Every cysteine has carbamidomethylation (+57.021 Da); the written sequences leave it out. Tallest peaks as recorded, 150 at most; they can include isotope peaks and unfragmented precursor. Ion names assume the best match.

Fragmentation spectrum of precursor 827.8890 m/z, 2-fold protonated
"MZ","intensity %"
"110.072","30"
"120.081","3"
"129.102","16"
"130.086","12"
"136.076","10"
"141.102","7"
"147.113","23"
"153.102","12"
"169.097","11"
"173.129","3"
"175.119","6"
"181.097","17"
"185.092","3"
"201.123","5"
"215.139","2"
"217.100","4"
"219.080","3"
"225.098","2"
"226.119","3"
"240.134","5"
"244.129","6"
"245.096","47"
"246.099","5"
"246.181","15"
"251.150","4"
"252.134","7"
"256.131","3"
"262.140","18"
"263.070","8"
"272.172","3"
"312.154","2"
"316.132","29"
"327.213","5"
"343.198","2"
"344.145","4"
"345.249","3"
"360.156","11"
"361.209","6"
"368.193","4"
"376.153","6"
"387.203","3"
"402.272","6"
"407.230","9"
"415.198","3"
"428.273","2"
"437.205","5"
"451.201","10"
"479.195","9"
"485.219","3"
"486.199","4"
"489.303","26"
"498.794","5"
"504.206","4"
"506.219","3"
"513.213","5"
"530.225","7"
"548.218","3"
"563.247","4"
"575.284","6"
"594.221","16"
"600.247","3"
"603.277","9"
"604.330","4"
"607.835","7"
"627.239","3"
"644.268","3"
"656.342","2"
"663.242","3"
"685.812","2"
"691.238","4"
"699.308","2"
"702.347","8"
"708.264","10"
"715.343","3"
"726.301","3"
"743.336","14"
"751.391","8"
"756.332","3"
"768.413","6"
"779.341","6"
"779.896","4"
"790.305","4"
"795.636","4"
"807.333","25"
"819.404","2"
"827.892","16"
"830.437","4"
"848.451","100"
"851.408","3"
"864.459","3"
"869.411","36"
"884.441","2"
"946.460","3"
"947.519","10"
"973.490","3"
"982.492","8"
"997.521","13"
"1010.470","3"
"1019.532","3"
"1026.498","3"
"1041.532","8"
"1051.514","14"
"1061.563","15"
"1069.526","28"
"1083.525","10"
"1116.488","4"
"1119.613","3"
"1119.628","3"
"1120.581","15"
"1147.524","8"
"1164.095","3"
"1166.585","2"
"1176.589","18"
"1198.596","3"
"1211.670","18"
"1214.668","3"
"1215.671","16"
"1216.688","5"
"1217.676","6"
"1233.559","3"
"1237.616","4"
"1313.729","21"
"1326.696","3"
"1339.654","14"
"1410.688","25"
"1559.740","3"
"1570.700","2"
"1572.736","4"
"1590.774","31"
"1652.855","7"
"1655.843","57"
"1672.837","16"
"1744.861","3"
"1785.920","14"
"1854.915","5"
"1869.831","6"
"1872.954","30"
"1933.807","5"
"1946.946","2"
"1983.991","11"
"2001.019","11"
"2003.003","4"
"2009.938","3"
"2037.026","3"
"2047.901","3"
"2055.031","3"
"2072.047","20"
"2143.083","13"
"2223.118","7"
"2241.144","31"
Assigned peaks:
120.081 immonium F
129.102 y1-H2O
130.086 y1-NH3
136.076 immonium Y
147.113 y1
181.097 b2-CH4SO
217.100 a2
226.119 int. SGV-H2O
244.129 int. SGV
245.096 b2
246.099 b2 iso1
246.181 y2
252.134 b3-CH4SO
316.132 b3
343.198 int. SGVV
345.249 y3
360.156 int. PFD
402.272 y4
415.198 b4-CH4SO
451.201 a4
479.195 b4
489.303 y5
504.206 int. PFDSG
530.225 b5-CH4SO
594.221 b5
603.277 int. PFDSGV
604.330 y6
644.268 b6-CH4SO
691.238 b6-NH3
708.264 b6
743.336 b7-CH4SO
751.391 y7
779.341 a7
790.305 b7-NH3
807.333 b7
827.892 prec²⁺
830.437 y8-H2O
848.451 y8
947.519 y9
1061.563 y10
1176.589 y11
1339.654 y12
1410.688 y13
First choice: PM[Oxidation]AYDNVPFDSGVVK (0.95)
Chemical formula: C74H111N17O24S | Theoretical neutral mass: 1653.7709 Da | Mass error: -4.5 ppm | Explained intensity: 42% | Backbone bonds with an ion: 13 of 14 | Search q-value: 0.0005 | Neutral mass: 1653.763 Da | Order not fixed by the main ion series: P1-M2

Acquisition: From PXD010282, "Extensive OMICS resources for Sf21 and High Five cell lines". The study covers Spodoptera frugiperda and Trichoplusia ni. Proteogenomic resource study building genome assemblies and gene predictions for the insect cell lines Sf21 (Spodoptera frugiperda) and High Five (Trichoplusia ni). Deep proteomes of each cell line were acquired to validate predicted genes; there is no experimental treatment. The sample: strain: Sf21; material: cells; extract: tryptic peptides, high pH reversed-phase prefractionated; method: MaxQuant Andromeda peak list, HCD FTMS. Protease: trypsin. Where isotope peaks gave a fragment's charge, it was converted to its singly charged m/z.